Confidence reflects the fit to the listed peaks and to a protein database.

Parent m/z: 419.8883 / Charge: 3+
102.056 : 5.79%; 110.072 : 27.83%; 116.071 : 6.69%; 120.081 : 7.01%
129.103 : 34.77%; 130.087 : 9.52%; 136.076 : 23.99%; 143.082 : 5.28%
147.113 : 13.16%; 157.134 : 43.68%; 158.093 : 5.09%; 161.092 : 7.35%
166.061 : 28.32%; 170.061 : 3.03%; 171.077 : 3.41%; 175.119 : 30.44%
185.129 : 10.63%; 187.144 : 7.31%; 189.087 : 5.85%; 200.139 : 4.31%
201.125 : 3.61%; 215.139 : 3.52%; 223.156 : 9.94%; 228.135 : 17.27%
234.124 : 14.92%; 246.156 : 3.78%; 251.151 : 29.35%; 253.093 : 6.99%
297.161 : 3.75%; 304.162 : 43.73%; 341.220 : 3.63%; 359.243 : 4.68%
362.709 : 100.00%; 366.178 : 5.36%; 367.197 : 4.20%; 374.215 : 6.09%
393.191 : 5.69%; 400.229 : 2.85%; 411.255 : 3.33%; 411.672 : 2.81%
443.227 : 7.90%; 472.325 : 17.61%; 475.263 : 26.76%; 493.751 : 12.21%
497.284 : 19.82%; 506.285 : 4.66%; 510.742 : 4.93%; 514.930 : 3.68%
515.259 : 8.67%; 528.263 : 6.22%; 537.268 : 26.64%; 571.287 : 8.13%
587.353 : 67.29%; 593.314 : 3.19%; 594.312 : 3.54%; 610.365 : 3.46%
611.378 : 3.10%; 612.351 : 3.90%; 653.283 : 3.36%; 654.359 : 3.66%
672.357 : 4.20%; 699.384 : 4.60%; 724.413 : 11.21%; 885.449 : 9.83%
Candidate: ALSTGEKGFGYK (prob. 0.99)
PTMs: none
Elemental formula: C57H88N14O18
Calculated monoisotopic mass: 1256.6401 Da
Explained intensity: 28%
Backbone bonds with an ion: 7 of 11
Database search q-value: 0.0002
Measured neutral mass: 1256.643 Da
Residues the ladder does not order: A1-L2, G5-E6, G8-F9, G10-Y11
Labelled peaks: 147.113 y1, 367.197 y3, 571.287 y5, 699.384 y6, 885.449 y8, 443.227 y8(2+), 493.751 y9(2+), 537.268 y10(2+), 185.129 b2, 129.103 y1-18, 130.087 y1-17, 528.263 y10-18(2+), 157.134 a2, 102.056 imm. E, 120.081 imm. F, 136.076 imm. Y

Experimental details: Sample origin: Mus musculus. Recorded for this sample: genotype: wild type; health: healthy. Digestion protease: trypsin. Acquisition details: instrument Q Exactive HF-X, fragmentation HCD.